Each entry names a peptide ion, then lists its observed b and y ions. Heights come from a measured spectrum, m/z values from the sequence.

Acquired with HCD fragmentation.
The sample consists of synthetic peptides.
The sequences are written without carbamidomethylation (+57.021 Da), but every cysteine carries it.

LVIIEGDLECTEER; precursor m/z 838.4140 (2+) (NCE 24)
175.12:3 "y1"
213.16:50 "b2"
304.16:7 "y2"
326.24:56 "b3"
433.20:3 "y3"
439.33:17 "b4"
534.25:6 "y4"
568.37:13 "b5"
619.25:10 "y10^2"
675.80:23 "y11^2"
694.28:20 "y5"
732.34:32 "y12^2"
740.42:8 "b7"
823.33:28 "y6"
853.50:5 "b8"
936.41:21 "y7"
982.55:3 "b9"
1051.44:17 "y8"
1108.46:81 "y9"
1142.58:2 "b10"
1237.50:100 "y10"
1350.58:54 "y11"
1463.67:28 "y12"

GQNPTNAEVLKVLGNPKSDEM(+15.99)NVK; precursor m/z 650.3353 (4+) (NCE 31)
147.11:35 "y1"
186.09:100 "b2"
246.18:8 "y2"
300.13:12 "b3"
360.22:4 "y3"
498.23:3 "b5"
507.26:7 "y4"
532.26:20 "y9^2"
563.31:4 "y15^3"
617.79:8 "y11^2"
636.30:8 "y5"
639.34:4 "y17^3"
663.02:5 "y18^3"
674.33:12 "y12^2"
701.04:6 "y19^3"
723.87:17 "y13^2"
734.72:7 "y20^3"
767.07:29 "y21^3"
768.41:4 "b15^2"
787.91:13 "y14^2"
838.36:21 "y7"
844.46:12 "y15^2"
893.99:8 "y16^2"
958.51:8 "y17^2"
994.03:4 "y18^2"
1051.05:7 "y19^2"
1063.51:10 "y9"
1101.58:5 "y20^2"
1234.57:6 "y11"

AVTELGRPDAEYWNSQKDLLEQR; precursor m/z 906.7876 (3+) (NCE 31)
171.11:43 "b2"
175.12:39 "y1"
272.16:20 "b3"
303.18:95 "y2"
401.20:14 "b4"
432.22:34 "y3"
451.26:11 "y7^2"
514.29:9 "b5"
545.30:36 "y4"
558.80:23 "y9^2"
570.29:7 "b11^2"
615.83:17 "y10^2"
658.39:91 "y5"
708.87:11 "y11^2"
727.41:35 "b7"
744.86:10 "b13^2"
773.42:100 "y6"
790.40:13 "y12^2"
845.40:9 "b15^2"
890.44:15 "y14^2"
939.49:34 "b9"
996.48:17 "y16^2"
1010.53:9 "b10"
1029.57:25 "y8"
1030.99:12 "b18^2"
1087.53:8 "b19^2"
1103.04:10 "y18^2"
1116.60:55 "y9"
1139.57:69 "b11"
1159.58:10 "y19^2"
1230.64:52 "y10"
1274.62:30 "y21^2"
1302.63:72 "b12"
1416.72:20 "y11"
1488.71:16 "b13"
1602.75:11 "b14"

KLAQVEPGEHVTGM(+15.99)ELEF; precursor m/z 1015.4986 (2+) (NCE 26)
242.19:5 "b2"
313.22:6 "b3"
441.28:4 "b4"
540.35:18 "b5"
669.39:50 "b6"
741.31:4 "y6"
747.37:14 "b14^2"
811.90:39 "b15^2"
842.36:11 "y7"
868.44:68 "b16^2"
932.96:100 "b17^2"
951.45:4 "y17^2"
952.51:9 "b9"
1078.49:7 "y9"
1089.57:7 "b10"
1188.64:15 "b11"
1289.68:6 "b12"
1361.60:24 "y12"
1490.65:4 "y13"

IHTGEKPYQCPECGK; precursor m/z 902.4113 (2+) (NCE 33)
204.13:19 "y2"
251.15:100 "b2"
352.20:22 "b3"
364.16:48 "y3"
538.26:13 "b5"
590.26:58 "y5"
666.36:25 "b6"
750.29:30 "y6"
777.34:25 "y13^2"
845.87:26 "y14^2"
1138.47:90 "y9"
1452.62:23 "y12"
1553.67:19 "y13"

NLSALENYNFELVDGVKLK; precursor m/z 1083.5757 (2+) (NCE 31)
147.11:7 "y1"
228.13:100 "b2"
260.20:16 "y2"
315.17:25 "b3"
386.20:35 "b4"
388.29:41 "y3"
487.36:6 "y4"
499.29:22 "b5"
544.38:75 "y5"
628.33:16 "b6"
659.41:49 "y6"
742.37:6 "b7"
758.48:26 "y7"
769.91:5 "y13^2"
834.44:4 "y14^2"
871.56:25 "y8"
890.98:8 "y15^2"
905.44:13 "b8"
926.50:8 "y16^2"
970.01:11 "y17^2"
1000.60:23 "y9"
1019.48:2 "b9"
1147.67:23 "y10"
1166.55:5 "b10"
1261.72:37 "y11"
1295.59:2 "b11"
1424.78:19 "y12"
1538.82:22 "y13"
1667.86:13 "y14"
1780.95:4 "y15"

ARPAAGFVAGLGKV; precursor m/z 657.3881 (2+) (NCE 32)
118.09:2 "y1"
228.15:27 "b2"
246.18:43 "y2"
303.20:56 "y3"
336.18:5 "b7^2"
385.72:16 "b8^2"
396.24:4 "b4"
416.29:10 "y4"
421.24:14 "b9^2"
449.75:17 "b10^2"
467.27:4 "b5"
473.31:18 "y5"
506.29:3 "b11^2"
524.29:5 "b6"
534.80:3 "b12^2"
543.82:8 "y12^2"
544.35:17 "y6"
598.85:9 "b13^2"
671.36:27 "b7"
770.43:35 "b8"
841.47:38 "b9"
847.50:2 "y9"
898.49:92 "b10"
918.54:4 "y10"
1011.57:100 "b11"
1068.59:98 "b12"
1086.63:27 "y12"

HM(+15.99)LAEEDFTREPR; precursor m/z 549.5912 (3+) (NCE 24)
272.17:63 "y2"
285.10:18 "b2"
403.22:33 "y6^2"
460.73:6 "y7^2"
525.25:12 "y8^2"
589.78:3 "y9^2"
598.27:3 "b5"
625.29:12 "y10^2"
681.84:55 "y11^2"
688.30:100 "b11^2"
727.31:2 "b6"
755.35:53 "y12^2"
842.33:11 "b7"

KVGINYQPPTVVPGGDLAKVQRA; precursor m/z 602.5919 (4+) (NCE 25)
228.17:1 "b2"
301.19:1 "y5^2"
336.71:1 "y6^2"
338.19:3 "b6^2"
371.21:7 "y11^3"
393.25:1 "y7^2"
398.28:3 "b4"
402.22:6 "b7^2"
404.23:2 "y12^3"
450.75:3 "b8^2"
473.28:2 "y4"
499.28:1 "b9^2"
503.29:3 "y15^3"
507.79:1 "y10^2"
512.32:8 "b5"
535.64:100 "y16^3"
549.80:1 "b10^2"
556.31:47 "y11^2"
599.33:2 "b11^2"
601.38:1 "y5"
605.85:11 "y12^2"
648.87:1 "b12^2"
655.38:6 "y13^2"
675.38:7 "b6"
697.40:1 "b13^2"
705.91:7 "y14^2"
754.43:23 "y15^2"
802.96:38 "y16^2"
803.44:53 "b7"
1098.59:1 "b10"
1111.62:4 "y11"
1197.66:2 "b11"
1296.73:1 "b12"

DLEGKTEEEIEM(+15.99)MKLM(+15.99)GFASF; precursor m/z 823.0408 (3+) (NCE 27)
166.09:86 "y1"
229.12:18 "b2"
253.12:100 "y2"
324.16:11 "y3"
358.16:11 "b3"
415.18:4 "b4"
516.23:7 "b9^2"
528.25:9 "y5"
543.28:4 "b5"
637.29:5 "b11^2"
644.33:6 "b6"
710.81:6 "b12^2"
773.37:9 "b7"
896.92:17 "b15^2"
902.41:10 "b8"
916.46:9 "y8"
970.44:27 "b16^2"
998.95:32 "b17^2"
1031.45:26 "b9"
1047.50:7 "y9"
1072.48:17 "b18^2"
1108.00:26 "b19^2"
1120.00:6 "y19^2"
1144.54:22 "b10"
1151.52:10 "b20^2"
1273.58:6 "b11"

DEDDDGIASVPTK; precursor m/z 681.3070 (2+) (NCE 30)
147.11:11 "y1"
245.08:38 "b2"
248.16:8 "y2"
345.21:100 "y3"
360.10:13 "b3"
444.28:12 "y4"
475.13:7 "b4"
531.31:16 "y5"
590.16:5 "b5"
602.35:50 "y6"
647.18:9 "b6"
715.43:7 "y7"
760.26:6 "b7"
772.46:19 "y8"
831.30:3 "b8"
887.48:14 "y9"
1002.51:12 "y10"
1117.54:23 "y11"

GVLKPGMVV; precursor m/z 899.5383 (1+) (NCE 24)
270.18:12 "b3"
398.28:15 "b4"
495.33:4 "b5"
502.27:100 "y5"
630.36:23 "y6"
683.39:21 "b7"
743.45:11 "y7"
782.46:44 "b8"